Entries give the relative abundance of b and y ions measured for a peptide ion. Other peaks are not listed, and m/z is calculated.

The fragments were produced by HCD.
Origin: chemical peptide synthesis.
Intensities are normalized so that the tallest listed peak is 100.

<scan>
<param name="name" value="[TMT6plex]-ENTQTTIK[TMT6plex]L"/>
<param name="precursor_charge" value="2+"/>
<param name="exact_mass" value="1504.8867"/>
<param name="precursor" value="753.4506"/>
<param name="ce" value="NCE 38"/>
<x>359.21 473.26 489.36 574.30 602.44 687.90 702.36 703.49 803.41 804.54 904.46 932.60 1017.54 1033.65 1147.69</x>
<abundance>72 55 100 35 33 91 51 40 44 35 53 30 35 16 34</abundance>
<assignment>"b1" "b2" "y2" "b3" "y3" "b8^2" "b4" "y4" "b5" "y5" "b6" "y6" "b7" "y7" "y8"</assignment>
</scan>

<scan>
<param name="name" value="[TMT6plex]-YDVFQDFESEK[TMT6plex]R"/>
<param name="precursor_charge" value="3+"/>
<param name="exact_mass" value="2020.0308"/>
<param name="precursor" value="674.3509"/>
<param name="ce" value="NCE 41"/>
<x>175.12 266.69 374.73 393.23 439.25 508.26 512.78 532.38 607.33 707.86 748.45 754.40 757.40 814.91 877.49 882.46 997.48 1024.56 1139.59 1267.65 1273.59 1414.72</x>
<abundance>32 29 24 12 3 100 52 9 51 8 9 28 10 7 6 8 37 10 9 6 4 5</abundance>
<assignment>"y1" "y2^2" "y4^2" "b1" "y5^2" "b2" "y6^2" "y2" "b3" "y9^2" "y4" "b4" "y10^2" "y11^2" "y5" "b5" "b6" "y6" "y7" "y8" "b8" "y9"</assignment>
</scan>

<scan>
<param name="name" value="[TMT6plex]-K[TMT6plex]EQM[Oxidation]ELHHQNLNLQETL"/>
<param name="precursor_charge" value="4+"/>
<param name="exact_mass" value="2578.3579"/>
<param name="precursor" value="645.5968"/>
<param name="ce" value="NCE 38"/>
<x>132.10 233.15 294.22 358.74 422.77 457.59 496.29 503.27 545.96 560.81 583.98 587.43 617.35 621.67 659.68 685.88 697.38 740.06 754.41 818.44 875.46 932.00 989.02 1233.69 1370.75</x>
<abundance>25 40 3 6 5 2 4 10 28 15 63 2 17 35 100 37 20 5 15 4 5 3 6 2 2</abundance>
<assignment>"y1" "y2" "b1^2" "b2^2" "b3^2" "b7^3" "b4^2" "b8^3" "b9^3" "b5^2" "b10^3" "b1" "b6^2" "b11^3" "b12^3" "b7^2" "b13^3" "b14^3" "b8^2" "b9^2" "b10^2" "b11^2" "b12^2" "b6" "b7"</assignment>
</scan>

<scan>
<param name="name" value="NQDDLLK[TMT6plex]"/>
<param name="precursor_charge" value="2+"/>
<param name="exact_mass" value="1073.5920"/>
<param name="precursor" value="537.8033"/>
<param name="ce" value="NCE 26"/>
<x>243.11 358.14 376.28 473.16 480.78 489.36 586.25 602.44 699.33 717.47 832.50</x>
<abundance>38 8 100 19 3 81 13 21 4 23 61</abundance>
<assignment>"b2" "b3" "y1" "b4" "y6^2" "y2" "b5" "y3" "b6" "y4" "y5"</assignment>
</scan>

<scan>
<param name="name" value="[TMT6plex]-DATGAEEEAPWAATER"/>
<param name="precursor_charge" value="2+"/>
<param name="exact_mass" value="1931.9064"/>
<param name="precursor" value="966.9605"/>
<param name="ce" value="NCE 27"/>
<x>175.12 304.16 345.20 405.21 416.23 476.25 517.28 547.28 574.30 645.34 733.36 774.38 830.42 901.45 903.43 1030.50 1032.47 1103.51 1159.54 1200.56 1288.58 1359.62 1416.64 1457.67 1517.69 1588.72 1758.80</x>
<abundance>63 7 81 14 44 19 49 13 20 35 5 47 66 77 41 35 80 100 35 4 21 12 31 14 26 35 13</abundance>
<assignment>"y1" "y2" "b1" "y3" "b2" "y4" "b3" "y5" "b4" "b5" "y6" "b6" "y7" "y8" "b7" "y9" "b8" "b9" "y10" "b10" "y11" "y12" "y13" "b12" "y14" "y15" "b15"</assignment>
</scan>

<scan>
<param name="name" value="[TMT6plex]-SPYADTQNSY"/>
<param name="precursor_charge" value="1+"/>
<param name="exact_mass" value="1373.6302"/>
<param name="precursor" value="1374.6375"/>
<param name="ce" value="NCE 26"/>
<x>317.20 577.32 648.36 763.38 864.43 992.49 1058.44 1106.53 1193.56</x>
<abundance>25 18 28 100 28 49 76 45 41</abundance>
<assignment>"b1" "b3" "b4" "b5" "b6" "b7" "y9" "b8" "b9"</assignment>
</scan>

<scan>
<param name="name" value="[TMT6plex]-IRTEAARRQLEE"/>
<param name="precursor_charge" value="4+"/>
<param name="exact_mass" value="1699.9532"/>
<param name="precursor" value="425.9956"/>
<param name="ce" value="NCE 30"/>
<x>148.06 250.18 486.76 551.29 601.81</x>
<abundance>100 50 100 100 50</abundance>
<assignment>"y1" "b2^2" "y8^2" "y9^2" "y10^2"</assignment>
</scan>